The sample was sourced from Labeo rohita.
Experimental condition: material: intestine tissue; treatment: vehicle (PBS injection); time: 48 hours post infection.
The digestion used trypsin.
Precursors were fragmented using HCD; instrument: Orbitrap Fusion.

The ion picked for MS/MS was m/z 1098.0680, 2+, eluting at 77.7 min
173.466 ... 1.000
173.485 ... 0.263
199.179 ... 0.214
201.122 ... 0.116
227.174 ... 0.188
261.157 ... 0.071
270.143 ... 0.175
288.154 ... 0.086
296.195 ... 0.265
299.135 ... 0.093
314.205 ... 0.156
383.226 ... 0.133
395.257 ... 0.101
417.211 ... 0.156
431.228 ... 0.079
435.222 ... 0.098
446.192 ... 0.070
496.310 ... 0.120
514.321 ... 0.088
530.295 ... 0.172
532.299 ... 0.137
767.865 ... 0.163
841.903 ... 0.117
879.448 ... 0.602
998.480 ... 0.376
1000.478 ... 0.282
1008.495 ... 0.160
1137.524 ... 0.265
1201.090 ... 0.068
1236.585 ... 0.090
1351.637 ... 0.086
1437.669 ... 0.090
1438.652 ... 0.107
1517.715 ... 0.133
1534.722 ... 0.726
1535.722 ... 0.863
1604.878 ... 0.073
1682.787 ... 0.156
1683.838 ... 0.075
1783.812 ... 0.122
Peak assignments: y5 at 532.299 | y8 at 879.448 | y9 at 1008.495 | y10 at 1137.524 | y11 at 1236.585 | y13 at 1437.669 | y14 at 1534.722 | y14²⁺ at 767.865 | b2 at 227.174 | b3 at 314.205 | b5 at 514.321 | y14-NH3 at 1517.715 | b3-H2O at 296.195 | b4-H2O at 395.257 | b5-H2O at 496.310 | a2 at 199.179 | int. SVT-H2O at 270.143 | int. SVT at 288.154 | int. SVTF at 435.222 | y14 13C at 1535.722
ID: IISVTFPSNVEEPSYSANIK 0.90
Modified residues: none
Calculated monoisotopic mass: 2194.1158 Da
Error: +2.6 ppm
Bond coverage: 10 of 19
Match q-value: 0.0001
Protein's organism: Labeo rohita
Observed mass: 2194.121 Da